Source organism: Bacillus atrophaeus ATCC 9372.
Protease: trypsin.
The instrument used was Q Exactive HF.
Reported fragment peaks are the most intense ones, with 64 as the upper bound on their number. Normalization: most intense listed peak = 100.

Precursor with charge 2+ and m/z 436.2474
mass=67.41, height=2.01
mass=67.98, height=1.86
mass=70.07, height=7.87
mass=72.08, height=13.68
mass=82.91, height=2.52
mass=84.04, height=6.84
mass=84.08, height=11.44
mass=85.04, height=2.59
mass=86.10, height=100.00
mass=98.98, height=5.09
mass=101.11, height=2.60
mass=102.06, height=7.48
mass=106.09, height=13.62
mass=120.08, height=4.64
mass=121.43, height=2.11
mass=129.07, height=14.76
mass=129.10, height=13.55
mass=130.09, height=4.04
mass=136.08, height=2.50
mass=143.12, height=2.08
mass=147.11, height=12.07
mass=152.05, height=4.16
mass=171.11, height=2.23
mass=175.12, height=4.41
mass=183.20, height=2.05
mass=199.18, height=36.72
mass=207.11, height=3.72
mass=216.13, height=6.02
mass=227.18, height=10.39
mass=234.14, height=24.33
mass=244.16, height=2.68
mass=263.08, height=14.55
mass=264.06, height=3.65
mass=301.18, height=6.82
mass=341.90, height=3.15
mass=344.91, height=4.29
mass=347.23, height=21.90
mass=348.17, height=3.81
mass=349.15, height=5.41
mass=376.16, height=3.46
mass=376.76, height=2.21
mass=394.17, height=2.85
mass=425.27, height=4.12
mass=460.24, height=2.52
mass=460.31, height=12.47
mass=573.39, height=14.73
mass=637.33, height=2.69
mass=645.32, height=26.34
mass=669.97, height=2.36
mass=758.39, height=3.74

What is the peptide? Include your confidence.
{"LLSEQGPK": "very high, 99%"}

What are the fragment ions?
147.11: y1; 244.16: y2; 301.18: y3; 645.32: y6; 758.39: y7; 227.18: b2; 129.10: y1-H2O; 130.09: y1-NH3; 199.18: a2; 70.07: P immonium; 84.04: E-H2O immonium; 84.08: K-NH3 immonium; 86.10: L/I immonium; 101.11: K immonium; 102.06: E immonium

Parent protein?
Transcriptional regulator (MarR family) protein (BATR1942_08700, A0ABM5LXL1), residues 44 to 51.

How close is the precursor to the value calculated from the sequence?
The calculated value is m/z 436.2478, and the resulting error is -1.0 ppm.